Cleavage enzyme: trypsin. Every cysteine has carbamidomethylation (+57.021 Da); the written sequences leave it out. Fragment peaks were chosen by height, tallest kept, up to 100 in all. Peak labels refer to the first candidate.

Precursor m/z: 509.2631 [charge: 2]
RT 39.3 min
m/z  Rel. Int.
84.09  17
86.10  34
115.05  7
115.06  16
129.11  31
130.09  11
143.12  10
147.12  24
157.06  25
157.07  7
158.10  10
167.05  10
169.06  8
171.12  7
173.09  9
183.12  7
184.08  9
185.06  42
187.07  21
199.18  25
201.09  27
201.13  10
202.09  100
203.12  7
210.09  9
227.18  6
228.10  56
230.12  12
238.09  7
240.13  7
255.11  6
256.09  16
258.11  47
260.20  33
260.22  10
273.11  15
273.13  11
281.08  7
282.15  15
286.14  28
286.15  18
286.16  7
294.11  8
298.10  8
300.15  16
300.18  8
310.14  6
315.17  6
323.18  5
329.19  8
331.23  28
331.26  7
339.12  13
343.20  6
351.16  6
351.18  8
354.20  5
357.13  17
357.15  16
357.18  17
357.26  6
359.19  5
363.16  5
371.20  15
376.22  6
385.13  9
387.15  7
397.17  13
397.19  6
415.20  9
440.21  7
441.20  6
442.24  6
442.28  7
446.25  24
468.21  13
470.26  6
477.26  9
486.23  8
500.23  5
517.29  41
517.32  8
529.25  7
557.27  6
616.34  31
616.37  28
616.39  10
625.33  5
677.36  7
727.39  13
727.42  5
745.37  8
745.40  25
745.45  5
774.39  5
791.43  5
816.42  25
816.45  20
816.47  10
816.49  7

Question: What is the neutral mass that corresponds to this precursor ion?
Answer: (m/z − 1.00728) × 2 = 1016.512 Da.

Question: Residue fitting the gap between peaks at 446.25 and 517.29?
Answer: The gap comes to 71.04. The residue that fits is alanine (A), residue mass 71.04.

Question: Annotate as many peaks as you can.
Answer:
b2: 202.09
ADA internal: 258.11
y5: 517.29
y2: 260.20
y3: 331.23
y6: 616.37
y7: 745.40
y4: 446.25
y8: 816.45
b3-NH3: 256.09
AEV internal: 300.15
y7-H2O: 727.39
y1-NH3: 130.09
b4-NH3: 385.13
y6-NH3^2: 300.18
b3-H2O: 255.11

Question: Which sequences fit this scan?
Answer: SNAEVADALK
How sure: 99%
Competing matches: none close

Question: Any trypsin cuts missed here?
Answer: Missed sites: 0.

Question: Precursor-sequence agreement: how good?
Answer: Since the calculated m/z is 509.2642, the error works out to -2.2 ppm.

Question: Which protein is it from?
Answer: 3-oxoacyl-[acyl-carrier-protein] reductase (BB451_05060, A0AB73QD14, Helicobacter pylori), residues 38 to 47 (shared; other genes: 16).